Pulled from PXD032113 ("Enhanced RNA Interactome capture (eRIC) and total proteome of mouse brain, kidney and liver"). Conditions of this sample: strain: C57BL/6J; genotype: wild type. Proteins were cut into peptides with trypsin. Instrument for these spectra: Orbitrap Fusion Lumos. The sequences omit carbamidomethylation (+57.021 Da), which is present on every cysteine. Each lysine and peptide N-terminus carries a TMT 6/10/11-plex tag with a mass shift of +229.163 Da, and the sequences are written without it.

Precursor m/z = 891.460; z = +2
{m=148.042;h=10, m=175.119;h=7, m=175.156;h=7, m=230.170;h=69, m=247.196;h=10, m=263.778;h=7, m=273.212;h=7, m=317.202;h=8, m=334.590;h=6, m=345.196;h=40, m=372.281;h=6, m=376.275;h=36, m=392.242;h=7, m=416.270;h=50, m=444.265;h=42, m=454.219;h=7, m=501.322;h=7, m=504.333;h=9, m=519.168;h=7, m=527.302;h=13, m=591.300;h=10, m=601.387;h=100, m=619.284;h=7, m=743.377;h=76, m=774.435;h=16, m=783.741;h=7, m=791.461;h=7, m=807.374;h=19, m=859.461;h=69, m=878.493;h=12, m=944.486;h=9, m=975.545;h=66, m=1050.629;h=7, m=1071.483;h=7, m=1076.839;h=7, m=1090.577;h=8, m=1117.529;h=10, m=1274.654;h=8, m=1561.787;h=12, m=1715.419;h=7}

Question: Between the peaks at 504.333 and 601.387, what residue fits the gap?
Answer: Gap 97.054: proline (P), residue mass 97.053.

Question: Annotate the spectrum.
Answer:
- y1, 376.275
- y2, 504.333
- y3, 601.387
- y4, 791.461
- y5, 878.493
- y6, 975.545
- y7, 1090.577
- b1, 345.196
- b2, 444.265
- b3, 591.300
- b5, 807.374
- y4-NH3, 774.435
- y9-CH4SO, 1274.654
- b3-CH4SO, 527.302
- b5-CH4SO, 743.377
- b8-CH4SO, 1117.529
- a1, 317.202
- a2, 416.270
- p-CH4SO^2+, 859.461
- intact tag, 230.170

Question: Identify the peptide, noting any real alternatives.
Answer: DVM(+15.99)TDPSW(+3.99)PQK
Confidence: 0.90

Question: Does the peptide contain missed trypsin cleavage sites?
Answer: Zero.

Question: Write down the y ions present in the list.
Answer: y1, y2, y3, y4, y5, y6 and y7.

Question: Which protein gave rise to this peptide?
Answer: Collagen alpha-1(XV) chain (Col15a1, O35206), residues 1290 to 1300.